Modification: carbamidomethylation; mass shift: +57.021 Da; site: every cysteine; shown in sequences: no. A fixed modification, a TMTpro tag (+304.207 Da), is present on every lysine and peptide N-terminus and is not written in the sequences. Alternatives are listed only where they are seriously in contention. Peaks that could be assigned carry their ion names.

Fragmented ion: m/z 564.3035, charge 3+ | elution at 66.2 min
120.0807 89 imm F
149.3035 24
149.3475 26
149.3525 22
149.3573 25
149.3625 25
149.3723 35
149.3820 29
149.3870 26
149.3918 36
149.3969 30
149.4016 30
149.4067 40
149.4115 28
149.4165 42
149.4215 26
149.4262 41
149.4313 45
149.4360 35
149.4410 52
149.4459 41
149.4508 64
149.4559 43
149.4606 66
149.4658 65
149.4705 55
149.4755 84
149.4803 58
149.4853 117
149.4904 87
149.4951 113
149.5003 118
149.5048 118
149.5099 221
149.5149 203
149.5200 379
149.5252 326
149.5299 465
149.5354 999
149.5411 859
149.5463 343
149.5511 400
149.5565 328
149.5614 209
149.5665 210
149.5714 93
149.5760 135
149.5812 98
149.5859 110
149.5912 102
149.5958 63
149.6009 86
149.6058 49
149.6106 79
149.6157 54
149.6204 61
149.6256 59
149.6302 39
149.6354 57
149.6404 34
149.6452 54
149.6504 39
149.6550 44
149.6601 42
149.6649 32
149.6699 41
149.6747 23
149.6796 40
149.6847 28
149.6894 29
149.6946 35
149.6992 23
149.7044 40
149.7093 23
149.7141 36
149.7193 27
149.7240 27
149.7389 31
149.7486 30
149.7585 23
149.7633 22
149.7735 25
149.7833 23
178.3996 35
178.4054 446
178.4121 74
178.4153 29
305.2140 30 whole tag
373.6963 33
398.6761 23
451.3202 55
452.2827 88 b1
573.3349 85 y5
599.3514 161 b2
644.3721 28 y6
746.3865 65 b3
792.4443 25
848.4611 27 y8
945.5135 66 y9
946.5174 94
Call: FFM(ox)PGFAPLTSR
Confidence in the match: 0.45
Could also be: none of these, probability 0.55
Neutral mass: 1689.889 Da

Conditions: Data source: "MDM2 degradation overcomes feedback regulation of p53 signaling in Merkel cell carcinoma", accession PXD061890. The sample was taken from Homo sapiens. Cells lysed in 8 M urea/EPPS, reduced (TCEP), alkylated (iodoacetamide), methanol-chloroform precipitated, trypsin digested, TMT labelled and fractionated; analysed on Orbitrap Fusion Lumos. Cleavage enzyme: trypsin. Measured on Orbitrap Fusion Lumos (HCD).